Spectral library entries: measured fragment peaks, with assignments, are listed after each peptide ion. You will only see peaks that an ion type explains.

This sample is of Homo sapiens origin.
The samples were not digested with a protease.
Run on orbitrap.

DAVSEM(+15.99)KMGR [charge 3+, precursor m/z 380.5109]
(84.045 3) imm E-H2O
(84.081 18) imm K-NH3
(88.040 10) a1+
(102.056 4) imm E
(159.077 73) a2+
(159.112 7) internal VS-CO
(175.119 7) y1+
(187.072 27) b2+
(187.108 5) internal VS
(189.088 10) internal SE-CO
(217.082 9) internal SE
(232.141 9) y2+
(276.138 4) internal M(+15.99)K
(287.660 11) y5-CH4SO++
(319.659 17) y5++
(363.182 23) y3+
(384.179 5) y6++
(491.276 20) y4+
(574.313 22) y5-CH4SO+
(638.317 10) y5+
(703.357 7) y6-CH4SO+
(749.344 14) y6-H2O+
(790.392 83) y7-CH4SO+
(854.384 100) y7+
(889.455 28) y8-CH4SO+
(953.455 27) y8+
How sure: 99%